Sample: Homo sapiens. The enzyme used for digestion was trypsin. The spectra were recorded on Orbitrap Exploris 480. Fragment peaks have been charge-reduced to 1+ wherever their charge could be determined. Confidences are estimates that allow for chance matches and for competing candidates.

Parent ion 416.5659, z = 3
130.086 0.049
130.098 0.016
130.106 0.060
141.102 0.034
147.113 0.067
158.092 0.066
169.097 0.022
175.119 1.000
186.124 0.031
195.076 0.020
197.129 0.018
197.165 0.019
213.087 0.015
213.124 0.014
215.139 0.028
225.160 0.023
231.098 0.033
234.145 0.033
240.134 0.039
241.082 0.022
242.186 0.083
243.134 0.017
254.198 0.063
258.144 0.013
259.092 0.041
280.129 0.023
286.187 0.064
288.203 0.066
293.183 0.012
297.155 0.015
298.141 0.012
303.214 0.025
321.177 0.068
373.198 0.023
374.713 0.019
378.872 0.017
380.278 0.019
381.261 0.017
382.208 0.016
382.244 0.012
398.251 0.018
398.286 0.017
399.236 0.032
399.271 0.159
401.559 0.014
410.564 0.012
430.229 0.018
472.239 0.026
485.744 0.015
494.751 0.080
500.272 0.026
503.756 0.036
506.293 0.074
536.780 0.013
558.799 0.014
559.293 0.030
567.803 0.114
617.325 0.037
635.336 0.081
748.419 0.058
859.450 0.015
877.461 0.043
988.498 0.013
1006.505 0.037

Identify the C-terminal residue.
K, lysine.

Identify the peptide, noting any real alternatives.
  LKEEIEK[Carbamidomethyl]SSK	fairly confident, 90%

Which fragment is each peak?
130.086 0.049 [y1-NH3]
130.098 0.016 [?]
130.106 0.060 [?]
141.102 0.034 [?]
147.113 0.067 [y1]
158.092 0.066 [?]
169.097 0.022 [?]
175.119 1.000 [?]
186.124 0.031 [?]
195.076 0.020 [?]
197.129 0.018 [?]
197.165 0.019 [?]
213.087 0.015 [?]
213.124 0.014 [?]
215.139 0.028 [?]
225.160 0.023 [b2-NH3]
231.098 0.033 [?]
234.145 0.033 [y2]
240.134 0.039 [?]
241.082 0.022 [?]
242.186 0.083 [b2]
243.134 0.017 [?]
254.198 0.063 [?]
258.144 0.013 [?]
259.092 0.041 [?]
280.129 0.023 [?]
286.187 0.064 [?]
288.203 0.066 [?]
293.183 0.012 [?]
297.155 0.015 [?]
298.141 0.012 [?]
303.214 0.025 [?]
321.177 0.068 [y3]
373.198 0.023 [?]
374.713 0.019 [y6++]
378.872 0.017 [y9+++]
380.278 0.019 [?]
381.261 0.017 [?]
382.208 0.016 [?]
382.244 0.012 [?]
398.251 0.018 [?]
398.286 0.017 [?]
399.236 0.032 [?]
399.271 0.159 [?]
401.559 0.014 [?]
410.564 0.012 [precursor-H2O+++]
430.229 0.018 [y7-H2O++]
472.239 0.026 [?]
485.744 0.015 [?]
494.751 0.080 [y8-H2O++]
500.272 0.026 [b4]
503.756 0.036 [y8++]
506.293 0.074 [y4]
536.780 0.013 [?]
558.799 0.014 [y9-H2O++]
559.293 0.030 [y9-NH3++]
567.803 0.114 [y9++]
617.325 0.037 [y5-H2O]
635.336 0.081 [y5]
748.419 0.058 [y6]
859.450 0.015 [y7-H2O]
877.461 0.043 [y7]
988.498 0.013 [y8-H2O]
1006.505 0.037 [y8]